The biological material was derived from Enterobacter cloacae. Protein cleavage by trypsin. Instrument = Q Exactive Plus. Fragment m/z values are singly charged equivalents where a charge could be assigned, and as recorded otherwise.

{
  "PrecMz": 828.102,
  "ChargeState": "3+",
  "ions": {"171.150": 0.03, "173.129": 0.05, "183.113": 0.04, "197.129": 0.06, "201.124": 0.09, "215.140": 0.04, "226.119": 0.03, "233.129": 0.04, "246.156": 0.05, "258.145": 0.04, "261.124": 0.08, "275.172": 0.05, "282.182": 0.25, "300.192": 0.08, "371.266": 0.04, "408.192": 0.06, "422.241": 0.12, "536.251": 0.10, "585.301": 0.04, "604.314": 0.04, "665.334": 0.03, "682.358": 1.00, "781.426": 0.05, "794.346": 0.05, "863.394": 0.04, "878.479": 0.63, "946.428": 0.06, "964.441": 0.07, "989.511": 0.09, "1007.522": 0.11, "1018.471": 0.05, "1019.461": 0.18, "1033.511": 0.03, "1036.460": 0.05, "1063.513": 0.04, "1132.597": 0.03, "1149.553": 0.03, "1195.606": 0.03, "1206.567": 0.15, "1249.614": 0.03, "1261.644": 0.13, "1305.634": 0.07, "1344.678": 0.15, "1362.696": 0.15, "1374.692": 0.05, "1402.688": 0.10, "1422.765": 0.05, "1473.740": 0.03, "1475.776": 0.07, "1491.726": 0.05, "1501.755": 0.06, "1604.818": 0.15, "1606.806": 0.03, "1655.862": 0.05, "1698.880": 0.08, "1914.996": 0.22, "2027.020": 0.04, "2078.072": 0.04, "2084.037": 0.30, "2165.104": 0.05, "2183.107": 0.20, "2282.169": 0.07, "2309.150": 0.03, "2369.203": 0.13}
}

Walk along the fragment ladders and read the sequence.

Precursor at m/z 828.102 and 3+, hence neutral mass 2481.284 Da.

From the C-terminus, the y series, with water plus one proton (19.018) as its origin:
y2 275.172: +256.154 = possibly K + Q (order not shown)
y3 422.241: +147.069 = F
y4 585.301: +163.060 = Y
y5 682.358: +97.057 = P
y6 781.426: +99.068 = V
y7 878.479: +97.053 = P
y8 1007.522: +129.043 = E
y 2027.020: +1019.498 = an unassigned stretch
y 2084.037: +57.017 = G
y 2183.107: +99.070 = V
y 2282.169: +99.062 = V
y 2369.203: +87.034 = S
From the last y ion to the whole peptide (MH+): 113.09 = L/I

Stepping through the b ions from the N-terminus, beginning from a proton (1.007):
b2 201.124: +200.117 = possibly L/I + S, or T + V (order not shown)
b3 300.192: +99.068 = V
b 1132.597: +832.405 = an unassigned stretch
b 1261.644: +129.047 = E
b 1362.696: +101.052 = T
b 1475.776: +113.080 = L/I
b 1604.818: +129.042 = E

Joining the ladders at b 1132.597 and y 2027.020: 676.32 = an unassigned stretch

Partial sequence: LSVVG{676.32}ETLEPVPYF{256.154}. Any L could be I.

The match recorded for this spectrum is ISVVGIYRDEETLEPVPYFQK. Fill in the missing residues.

IYRDE accounts for the 676.32 gap (calc. 676.318).
QK accounts for the 256.154 gap (calc. 256.154).
The whole peptide comes to 2481.279 Da, against 2481.284 measured.

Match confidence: 99%
Fragment ions: a(2) 173.13; b(2)-H2O 183.11; internal-PV 197.13; b(2) 201.12; internal-TL 215.14; internal-PY-CO 233.13; y(2)-NH3 258.15; internal-PY 261.12; y(2) 275.17; b(3)-H2O 282.18; b(3) 300.19; internal-PYF 408.19; y(3) 422.24; internal-PYFQ 536.25; y(4) 585.30; internal-PVPYF 604.31; y(5)-NH3 665.33; y(5) 682.36; y(6) 781.43; y(7) 878.48; y(8)-H2O 989.51; y(8) 1007.52; y(17)-H2O^2+ 1033.51; b(10) 1132.60; b(11) 1261.64; b(12)-H2O 1344.68; b(12) 1362.70; b(13) 1475.78; b(14) 1604.82; y(16) 2027.02; y(17) 2084.04; y(18)-H2O 2165.10; y(18) 2183.11; y(19) 2282.17; y(20) 2369.20